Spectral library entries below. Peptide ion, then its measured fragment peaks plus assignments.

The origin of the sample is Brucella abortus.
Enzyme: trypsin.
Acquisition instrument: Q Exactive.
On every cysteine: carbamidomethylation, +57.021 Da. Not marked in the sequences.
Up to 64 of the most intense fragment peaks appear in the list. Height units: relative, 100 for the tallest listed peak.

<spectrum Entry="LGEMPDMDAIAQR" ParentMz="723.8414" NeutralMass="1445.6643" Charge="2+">
<mz>120.081 130.065 136.076 143.119 171.113 175.119 185.129 187.071 201.125 211.087 229.119 261.091 270.752 272.159 300.156 316.113 355.198 374.211 487.302 500.231 508.742 530.185 558.337 574.267 663.187 673.367 762.385 804.401 904.470 919.433 1016.484 1147.516</mz>
<RelativeIntensity>5 10 5 5 21 6 3 5 5 13 6 5 3 5 45 5 7 4 4 3 14 3 6 3 3 5 4 18 5 6 100 6</RelativeIntensity>
<annotation>"" "" "" "a2" "b2" "y1" "int. AI" "int. GE" "" "" "" "int. EM" "" "a3" "b3" "" "" "y3" "y4" "y9-NH3++" "y9++" "" "y5" "y10++" "" "y6" "" "y7" "" "y8" "y9" "y10"</annotation>
</spectrum>
Reliability: 99%